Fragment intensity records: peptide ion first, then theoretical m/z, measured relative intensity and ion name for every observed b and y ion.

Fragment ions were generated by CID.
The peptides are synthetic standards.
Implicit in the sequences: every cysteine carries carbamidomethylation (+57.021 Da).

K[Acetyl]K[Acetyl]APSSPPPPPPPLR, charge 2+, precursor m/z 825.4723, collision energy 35
```
341.218; I=12 = b2,
412.255; I=34 = b3,
482.309; I=4 = y4,
484.290; I=3 = y9++,
579.361; I=12 = y5,
596.340; I=3 = b5,
619.848; I=2 = y12++,
655.367; I=9 = y13++,
676.414; I=10 = y6,
683.372; I=34 = b6,
773.467; I=8 = y7,
780.425; I=5 = b7,
870.520; I=14 = y8,
877.478; I=4 = b8,
967.572; I=100 = y9,
974.531; I=6 = b9,
1054.604; I=11 = y10,
1071.583; I=6 = b10,
1141.636; I=2 = y11,
1168.636; I=3 = b11,
1238.689; I=68 = y12,
1265.689; I=1 = b12,
1309.726; I=21 = y13,
1475.826; I=2 = b14
```

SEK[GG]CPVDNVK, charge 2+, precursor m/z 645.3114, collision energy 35
```
246.181; I=2 = y2,
360.224; I=11 = y3,
459.220; I=37 = b3,
475.251; I=24 = y4,
522.724; I=2 = b8++,
537.274; I=100 = y8++,
572.259; I=3 = b9++,
574.320; I=3 = y5,
601.795; I=12 = y9++,
619.250; I=32 = b4,
671.372; I=70 = y6,
815.372; I=13 = b6,
831.403; I=55 = y7,
930.399; I=8 = b7,
1044.442; I=3 = b8,
1073.541; I=5 = y8,
1143.510; I=8 = b9
```

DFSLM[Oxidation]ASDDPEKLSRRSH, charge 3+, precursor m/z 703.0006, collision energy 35
```
243.109; I=2 = y2,
263.103; I=6 = b2,
321.675; I=2 = y5++,
350.135; I=9 = b3,
399.210; I=2 = y3,
442.265; I=7 = y7++,
463.219; I=4 = b4,
506.786; I=2 = y8++,
555.311; I=40 = y4,
610.254; I=13 = b5,
612.826; I=37 = y10++,
642.343; I=6 = y5,
670.339; I=29 = y11++,
676.787; I=12 = b12++,
681.291; I=35 = b6,
713.855; I=25 = y12++,
749.374; I=54 = y13++,
755.427; I=3 = y6,
768.323; I=2 = b7,
776.845; I=1 = b14++,
822.892; I=100 = y14++,
854.896; I=7 = b15++,
879.434; I=28 = y15++,
883.350; I=5 = b8,
922.950; I=47 = y16++,
932.947; I=4 = b16++,
976.463; I=6 = b17++,
998.377; I=5 = b9,
1109.617; I=2 = y9
```